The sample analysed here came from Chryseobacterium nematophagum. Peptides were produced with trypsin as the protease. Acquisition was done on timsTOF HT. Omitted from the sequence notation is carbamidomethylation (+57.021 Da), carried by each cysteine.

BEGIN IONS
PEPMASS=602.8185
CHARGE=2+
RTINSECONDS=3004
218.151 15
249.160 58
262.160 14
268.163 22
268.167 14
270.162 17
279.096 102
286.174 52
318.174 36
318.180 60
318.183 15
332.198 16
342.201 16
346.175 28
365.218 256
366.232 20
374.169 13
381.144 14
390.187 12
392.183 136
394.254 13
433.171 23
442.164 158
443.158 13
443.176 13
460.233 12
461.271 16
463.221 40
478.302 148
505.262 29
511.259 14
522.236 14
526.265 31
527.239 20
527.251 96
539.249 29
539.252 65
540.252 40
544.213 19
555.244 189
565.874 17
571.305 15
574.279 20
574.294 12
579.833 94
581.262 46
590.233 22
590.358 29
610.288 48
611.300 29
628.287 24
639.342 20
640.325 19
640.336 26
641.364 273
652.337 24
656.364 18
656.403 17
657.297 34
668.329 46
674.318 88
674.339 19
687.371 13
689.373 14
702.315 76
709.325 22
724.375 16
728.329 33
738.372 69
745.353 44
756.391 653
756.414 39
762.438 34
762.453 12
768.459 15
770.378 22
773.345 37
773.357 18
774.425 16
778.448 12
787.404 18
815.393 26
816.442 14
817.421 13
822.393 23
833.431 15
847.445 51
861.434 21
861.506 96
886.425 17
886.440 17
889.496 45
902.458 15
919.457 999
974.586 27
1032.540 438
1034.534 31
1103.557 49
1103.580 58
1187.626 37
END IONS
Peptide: TALYDYLFAK
ID confidence: 0.99
Close rivals: none found
PTMs: none
Molecular formula: C59H85N11O16
Mass error: +4.0 ppm
Intensity explained: 62%
Bond coverage: 8 of 9
Protein match: Glutamate--tRNA ligase (gltX, A0A3M7TM37)
Protein's organism: Chryseobacterium nematophagum
Peak identities:
218.15	y2+
365.22	y3+
478.30	y4+
641.36	y5+
756.39	y6+
919.46	y7+
460.23	y7++
1032.54	y8+
1103.58	y9+
286.17	b3+
461.27	y4-NH3+
738.37	y6-H2O+
268.17	b3-H2O+
709.33	b6-H2O+
822.39	b7-H2O+
279.10	internal YD
332.20	internal LFA
392.18	internal LYD
442.16	internal YDY
463.22	internal ALYD
539.25	internal DYLF
555.24	internal LYDY